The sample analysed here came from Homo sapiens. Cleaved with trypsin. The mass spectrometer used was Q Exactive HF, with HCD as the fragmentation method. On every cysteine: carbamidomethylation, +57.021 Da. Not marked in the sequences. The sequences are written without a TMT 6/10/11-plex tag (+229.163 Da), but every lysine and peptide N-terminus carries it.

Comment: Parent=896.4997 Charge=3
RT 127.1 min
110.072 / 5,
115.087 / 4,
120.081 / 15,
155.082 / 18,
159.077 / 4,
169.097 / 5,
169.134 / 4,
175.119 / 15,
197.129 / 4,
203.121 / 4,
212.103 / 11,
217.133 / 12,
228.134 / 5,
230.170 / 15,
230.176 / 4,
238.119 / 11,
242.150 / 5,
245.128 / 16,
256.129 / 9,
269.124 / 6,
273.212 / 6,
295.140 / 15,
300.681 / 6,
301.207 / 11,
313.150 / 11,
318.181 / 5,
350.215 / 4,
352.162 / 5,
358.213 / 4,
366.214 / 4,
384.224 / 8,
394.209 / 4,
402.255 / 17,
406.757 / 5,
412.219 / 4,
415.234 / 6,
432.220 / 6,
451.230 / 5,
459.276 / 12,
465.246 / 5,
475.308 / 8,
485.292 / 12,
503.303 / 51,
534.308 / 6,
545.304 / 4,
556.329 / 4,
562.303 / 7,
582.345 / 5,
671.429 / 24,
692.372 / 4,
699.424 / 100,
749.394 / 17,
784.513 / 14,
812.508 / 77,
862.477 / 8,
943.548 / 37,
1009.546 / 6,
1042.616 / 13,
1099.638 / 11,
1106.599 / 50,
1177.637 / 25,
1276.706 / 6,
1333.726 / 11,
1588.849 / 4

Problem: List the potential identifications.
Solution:
1. ATTPVIMVGPGTGVAPFIGFIQER, probability 99%

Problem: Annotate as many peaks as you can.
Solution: Imm-F = 120.081; GP internal = 155.082; GT internal = 159.077; AP internal = 169.097; PV-CO internal = 169.134; y1 = 175.119; PV internal = 197.129; GPG internal = 212.103; PF-CO internal = 217.133; GVA internal = 228.134; whole tag = 230.170; PGT-H2O internal = 238.119; IQ internal = 242.150; PF internal = 245.128; PGT internal = 256.129; a1 = 273.212; b1 = 301.207; GPGT internal = 313.150; FIG internal = 318.181; PFI internal = 358.213; b2 = 402.255; PGTGV internal = 412.219; VAPF internal = 415.234; y3 = 432.220; FIGF internal = 465.246; a3 = 475.308; b3-H2O = 485.292; b3 = 503.303; y4 = 545.304; PFIGF internal = 562.303; b4-H2O = 582.345; a5 = 671.429; y5 = 692.372; b5 = 699.424; y6 = 749.394; a6 = 784.513; b6 = 812.508; y7 = 862.477; b7 = 943.548; y8 = 1009.546; b8 = 1042.616; b9 = 1099.638; y9 = 1106.599; y10 = 1177.637; y11 = 1276.706; y12 = 1333.726; y15 = 1588.849

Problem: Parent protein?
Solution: NADPH--cytochrome P450 reductase (POR, P16435), residues 524 to 547.